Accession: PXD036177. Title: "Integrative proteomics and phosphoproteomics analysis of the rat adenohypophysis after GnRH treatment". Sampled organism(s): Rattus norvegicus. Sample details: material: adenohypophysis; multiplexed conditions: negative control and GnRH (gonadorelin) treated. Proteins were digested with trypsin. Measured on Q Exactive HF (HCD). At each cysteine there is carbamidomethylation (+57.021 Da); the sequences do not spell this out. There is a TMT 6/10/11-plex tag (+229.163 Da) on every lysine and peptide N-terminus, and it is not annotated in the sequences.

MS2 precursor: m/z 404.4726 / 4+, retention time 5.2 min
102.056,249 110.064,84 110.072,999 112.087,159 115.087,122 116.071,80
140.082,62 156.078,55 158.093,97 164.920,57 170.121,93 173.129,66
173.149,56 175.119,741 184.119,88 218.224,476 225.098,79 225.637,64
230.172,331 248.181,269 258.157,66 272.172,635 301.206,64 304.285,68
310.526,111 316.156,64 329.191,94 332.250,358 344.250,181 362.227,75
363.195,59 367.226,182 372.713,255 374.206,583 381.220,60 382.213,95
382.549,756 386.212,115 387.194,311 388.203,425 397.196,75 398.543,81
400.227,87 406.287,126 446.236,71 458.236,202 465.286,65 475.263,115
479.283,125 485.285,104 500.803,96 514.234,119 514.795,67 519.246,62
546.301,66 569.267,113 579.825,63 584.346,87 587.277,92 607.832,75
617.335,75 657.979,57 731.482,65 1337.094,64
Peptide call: HTHRPVAEGEPR, 0.99
Chemical formula: C66[13C]4H112N23[15N]O20
Intensity explained: 41%
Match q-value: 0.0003
Residues whose order the peaks leave open: T2-R4, P5-V6
Fragment ions: 110.072 = immonium H, 175.119 = y1, 272.172 = y2, 230.172 = whole tag, 372.713 = b4-NH3²⁺, 102.056 = immonium E, 458.236 = y4, 367.226 = b1, 112.087 = immonium R-NH3, 479.283 = b6²⁺, 569.267 = y5-H2O, 158.093 = y1-NH3, 587.277 = y5, 184.119 = b1²⁺, 607.832 = b9²⁺, 514.795 = b7²⁺, 225.637 = b2-H2O²⁺, 381.220 = b4²⁺